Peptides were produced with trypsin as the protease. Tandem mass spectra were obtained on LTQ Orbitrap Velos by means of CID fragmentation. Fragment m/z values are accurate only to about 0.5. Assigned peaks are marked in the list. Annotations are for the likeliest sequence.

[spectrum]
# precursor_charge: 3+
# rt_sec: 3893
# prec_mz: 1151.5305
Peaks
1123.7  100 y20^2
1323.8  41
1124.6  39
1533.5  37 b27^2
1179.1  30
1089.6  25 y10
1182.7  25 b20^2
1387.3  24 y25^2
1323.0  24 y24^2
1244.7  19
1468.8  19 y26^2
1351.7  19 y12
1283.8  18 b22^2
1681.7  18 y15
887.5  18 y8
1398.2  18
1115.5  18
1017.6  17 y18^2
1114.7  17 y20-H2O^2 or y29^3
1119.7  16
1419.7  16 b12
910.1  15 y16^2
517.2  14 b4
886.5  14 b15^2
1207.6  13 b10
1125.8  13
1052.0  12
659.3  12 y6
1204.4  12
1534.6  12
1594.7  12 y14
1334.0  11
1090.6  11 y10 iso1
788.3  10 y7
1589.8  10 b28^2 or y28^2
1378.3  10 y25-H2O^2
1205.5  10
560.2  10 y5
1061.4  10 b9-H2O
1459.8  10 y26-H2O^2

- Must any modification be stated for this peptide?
  Affirmative: cyclisation to pyroglutamate on the N-terminus.

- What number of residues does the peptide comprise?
  Residues: 30.

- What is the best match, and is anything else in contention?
  (pyro)-QYEIYKGTLQPDNTHSNEFDSDVEVGDLQK (99%)

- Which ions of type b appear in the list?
  b4, b10, b12, b15, b20, b22 and b27.

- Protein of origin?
  Triacylglycerol lipase (A0A8D1GLA6), residues 385 to 414 (not unique: other genes encoding it, 4).

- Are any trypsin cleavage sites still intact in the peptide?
  Missed after K6; count 1.

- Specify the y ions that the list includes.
  y5, y6, y7, y8, y10, y12, y14, y15, y16, y18, y20, y24, y25 and y26.